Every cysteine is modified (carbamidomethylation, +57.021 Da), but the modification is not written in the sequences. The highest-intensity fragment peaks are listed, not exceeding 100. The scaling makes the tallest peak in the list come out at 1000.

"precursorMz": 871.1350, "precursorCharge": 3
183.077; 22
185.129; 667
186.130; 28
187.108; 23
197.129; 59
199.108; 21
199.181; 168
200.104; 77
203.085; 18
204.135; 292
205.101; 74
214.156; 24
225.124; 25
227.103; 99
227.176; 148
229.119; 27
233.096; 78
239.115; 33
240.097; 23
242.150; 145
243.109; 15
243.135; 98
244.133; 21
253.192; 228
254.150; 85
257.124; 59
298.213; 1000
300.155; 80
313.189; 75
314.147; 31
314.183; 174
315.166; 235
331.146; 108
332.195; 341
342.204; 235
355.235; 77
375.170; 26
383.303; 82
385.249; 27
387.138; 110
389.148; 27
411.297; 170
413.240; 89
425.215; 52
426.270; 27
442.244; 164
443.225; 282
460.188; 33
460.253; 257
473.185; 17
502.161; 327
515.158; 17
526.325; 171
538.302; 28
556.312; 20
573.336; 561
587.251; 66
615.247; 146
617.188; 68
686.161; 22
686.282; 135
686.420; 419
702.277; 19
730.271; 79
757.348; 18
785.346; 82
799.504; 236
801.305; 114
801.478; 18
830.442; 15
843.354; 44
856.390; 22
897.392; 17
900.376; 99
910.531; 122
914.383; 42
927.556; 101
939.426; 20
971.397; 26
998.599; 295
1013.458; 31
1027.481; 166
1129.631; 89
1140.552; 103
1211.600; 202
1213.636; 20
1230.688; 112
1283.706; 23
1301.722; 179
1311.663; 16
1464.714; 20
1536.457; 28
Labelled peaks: 204.135 y2; 332.195 y3; 460.253 y4; 573.336 y5; 686.420 y6; 799.504 y7; 927.556 y8; 998.599 y9; 1129.631 y10; 1230.688 y11; 1301.722 y12; 185.129 b2; 298.213 b3; 411.297 b4; 526.325 b5; 1027.481 b9; 1140.552 b10; 1211.600 b11; 187.108 y2-NH3; 314.183 y3-H2O; 315.166 y3-NH3; 442.244 y4-H2O; 443.225 y4-NH3; 556.312 y5-NH3; 910.531 y8-NH3; 1283.706 y12-H2O; 383.303 a4; 199.108 internal-PE-CO; 199.181 internal-LI-CO; 200.104 internal-AQ; 203.085 internal-MA; 205.101 internal-TM-CO; 214.156 internal-QL-CO; 227.103 internal-PE; 227.176 internal-LI; 229.119 internal-ID; 233.096 internal-TM; 242.150 internal-QL; 257.124 internal-QQ; 300.155 internal-DIA; 313.189 internal-AQL; 314.147 internal-QQG; 331.146 internal-MAQ; 342.204 internal-IID; 355.235 internal-QLL; 375.170 internal-ATMA; 389.148 internal-CDI; 426.270 internal-AQLL; 460.188 internal-CDIA; 502.161 internal-DPEC; 615.247 internal-PECDI; 686.282 internal-PECDIA; 186.130 b2 iso1
Peptide: ALIIDPECDIAVATMAQLLLQQGK (very strong)
PTMs: only the fixed ones; Elemental formula: C114H195N29O36S2; Error: +2.7 ppm; Cleavages seen: 18 of 23; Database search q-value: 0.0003; Protein's organism: Sordaria macrospora

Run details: Species of origin: Sordaria macrospora. Sample conditions: material: mycelium, biotin affinity-enriched proteins; medium: Biomalt maize medium. Proteins were cut into peptides with trypsin. Mass spectrometer: Q Exactive HF. Fragment m/z values are singly charged equivalents where a charge could be assigned, and as recorded otherwise.